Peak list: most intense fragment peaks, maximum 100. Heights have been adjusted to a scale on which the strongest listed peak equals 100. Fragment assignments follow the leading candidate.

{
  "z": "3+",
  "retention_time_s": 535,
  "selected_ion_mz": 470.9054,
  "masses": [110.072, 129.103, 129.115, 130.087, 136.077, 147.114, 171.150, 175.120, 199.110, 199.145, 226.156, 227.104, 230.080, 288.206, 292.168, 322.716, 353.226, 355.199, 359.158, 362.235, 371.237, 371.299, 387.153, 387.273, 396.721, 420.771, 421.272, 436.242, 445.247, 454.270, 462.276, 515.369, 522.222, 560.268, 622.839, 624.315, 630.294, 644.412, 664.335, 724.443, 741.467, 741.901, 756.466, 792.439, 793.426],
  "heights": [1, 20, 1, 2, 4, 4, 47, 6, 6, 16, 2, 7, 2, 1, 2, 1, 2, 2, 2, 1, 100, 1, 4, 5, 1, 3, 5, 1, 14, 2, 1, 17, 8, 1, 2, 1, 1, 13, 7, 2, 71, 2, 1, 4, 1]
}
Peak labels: 147.114: y1+; 462.276: y4+; 664.335: y6+; 792.439: y7+; 396.721: y7++; 445.247: y8++; 560.268: y10++; 624.315: y11++; 292.168: b2+; 522.222: b4+; 129.103: y1-H2O+; 130.087: y1-NH3+; 436.242: y8-H2O++; 136.077: Imm-Y
Call: YKDDPKSDMALK (good)
Formula: C61H99N15O21S
Precursor mass error: +5.9 ppm
Matched intensity: 18%
Bonds covered: 7 of 11
Probably mixed in: VVPEKVLR/2 at m/z 470.30, with 175.120: y1+; 199.145: b2+; 288.206: y2+; 387.273: y3+; 515.369: y4+; 644.412: y5+; 741.467: y6+

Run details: organism=Acididesulfobacillus acetoxydans. Conditions of this sample: strain: DSM 29876; material: cells; medium: anoxic basal medium with glycerol and yeast extract; time: mid-exponential phase; treatment: sulfate as electron acceptor (20 mM sulfate). The sample was digested using trypsin. Acquisition details: instrument Orbitrap Exploris 480, fragmentation HCD.